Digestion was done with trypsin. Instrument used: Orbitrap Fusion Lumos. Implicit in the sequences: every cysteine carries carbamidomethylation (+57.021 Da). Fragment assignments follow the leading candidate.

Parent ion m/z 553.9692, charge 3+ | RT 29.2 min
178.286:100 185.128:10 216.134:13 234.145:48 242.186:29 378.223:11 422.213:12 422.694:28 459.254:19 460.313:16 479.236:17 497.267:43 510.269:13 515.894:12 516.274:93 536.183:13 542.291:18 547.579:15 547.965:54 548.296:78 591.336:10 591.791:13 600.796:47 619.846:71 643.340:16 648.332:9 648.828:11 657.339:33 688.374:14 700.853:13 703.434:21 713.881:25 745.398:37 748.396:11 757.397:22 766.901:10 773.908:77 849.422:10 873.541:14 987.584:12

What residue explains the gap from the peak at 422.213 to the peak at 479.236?
Difference 57.023, in line with glycine (G) (residue mass 57.021).

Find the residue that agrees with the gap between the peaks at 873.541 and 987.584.
The spacing comes out at 114.043. That corresponds to asparagine (N), residue mass 114.043.

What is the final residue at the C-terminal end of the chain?
Residue: lysine (K).

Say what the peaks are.
mz,ion
216.134,y2-H2O
234.145,y2
242.186,internal LK
422.213,b5
422.694,b10 2+
460.313,y4
479.236,b6
497.267,y15 3+
516.274,y16 3+
547.965,p-H2O 3+
548.296,p-NH3 3+
591.336,y11 2+
591.791,b13-H2O 2+
600.796,b13 2+
619.846,y12 2+
648.332,b14-H2O 2+
648.828,b14-NH3 2+
657.339,b14 2+
688.374,y13 2+
703.434,y6
713.881,b15 2+
745.398,y15 2+
748.396,b16-H2O 2+
757.397,b16 2+
773.908,y16 2+
873.541,y8
987.584,y9

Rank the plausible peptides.
LGGGHGGHNGLKDIISK, very high